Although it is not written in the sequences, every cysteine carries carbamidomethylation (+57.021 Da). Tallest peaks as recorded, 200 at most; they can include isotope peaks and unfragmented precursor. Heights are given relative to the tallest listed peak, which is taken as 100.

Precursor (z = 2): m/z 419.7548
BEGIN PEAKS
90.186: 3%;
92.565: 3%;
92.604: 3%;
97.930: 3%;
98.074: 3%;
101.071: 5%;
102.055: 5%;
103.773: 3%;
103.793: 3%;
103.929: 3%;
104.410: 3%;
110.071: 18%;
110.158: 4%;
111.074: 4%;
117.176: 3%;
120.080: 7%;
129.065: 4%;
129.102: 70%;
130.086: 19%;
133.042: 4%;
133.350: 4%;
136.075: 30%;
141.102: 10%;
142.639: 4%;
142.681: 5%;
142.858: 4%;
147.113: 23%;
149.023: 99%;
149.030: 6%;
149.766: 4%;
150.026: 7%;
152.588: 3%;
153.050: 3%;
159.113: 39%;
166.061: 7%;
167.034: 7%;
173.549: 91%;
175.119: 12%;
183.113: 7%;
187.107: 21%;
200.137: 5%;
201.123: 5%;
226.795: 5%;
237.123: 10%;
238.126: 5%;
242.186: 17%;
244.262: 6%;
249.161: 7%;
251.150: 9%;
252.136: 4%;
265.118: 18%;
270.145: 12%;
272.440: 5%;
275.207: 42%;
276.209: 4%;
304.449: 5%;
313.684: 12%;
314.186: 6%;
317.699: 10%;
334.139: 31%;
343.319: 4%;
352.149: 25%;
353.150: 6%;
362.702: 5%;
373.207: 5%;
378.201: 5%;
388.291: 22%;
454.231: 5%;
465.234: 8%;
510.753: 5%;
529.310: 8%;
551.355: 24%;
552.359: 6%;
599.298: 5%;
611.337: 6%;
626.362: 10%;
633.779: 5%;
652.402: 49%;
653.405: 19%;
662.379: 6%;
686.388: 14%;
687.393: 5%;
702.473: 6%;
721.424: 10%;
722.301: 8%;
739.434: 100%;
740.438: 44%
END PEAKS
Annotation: 147.113 is y1 | 275.207 is y2 | 388.291 is y3 | 551.355 is y4 | 652.402 is y5 | 739.434 is y6 | 187.107 is b2 | 129.102 is y1-18 | 130.086 is y1-17 | 317.699 is y5-18^2 | 721.424 is y6-18 | 270.145 is b3-18 | 159.113 is a2 | 334.139 is internal STY-18 | 352.149 is internal STY | 378.201 is internal TYI | 465.234 is internal STYI | 136.075 is imm. Y | 276.209 is y2 iso1 | 353.150 is internal STY iso1 | 552.359 is y4 iso1 | 653.405 is y5 iso1 | 740.438 is y6 iso1
Putative peptide: VSTYIKK
Confidence in the match: 0.99
PTMs: none
Calculated monoisotopic mass: 837.4960 Da
Share of listed intensity explained: 52%
Bonds covered: 6 of 6
Protein: Elongation factor 1-alpha 1 (Eef1a1, P10126)
Observed mass: 837.495 Da
Order not shown by the fragments: none

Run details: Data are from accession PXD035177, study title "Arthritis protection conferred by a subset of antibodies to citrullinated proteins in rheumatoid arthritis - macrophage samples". In terms of species, the sample is from Mus musculus. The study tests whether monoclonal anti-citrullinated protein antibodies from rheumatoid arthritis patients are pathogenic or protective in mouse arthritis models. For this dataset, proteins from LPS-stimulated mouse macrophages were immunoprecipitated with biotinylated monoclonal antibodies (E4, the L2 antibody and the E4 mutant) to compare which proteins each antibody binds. Sample details: material: macrophage protein extract; treatment: LPS stimulation overnight; dose: 500 ng/ml LPS; extract: immunoprecipitation with biotinylated monoclonal antibody. The peptides come from proteins digested with trypsin. The spectra come from Orbitrap Fusion Lumos, and fragmentation was by HCD.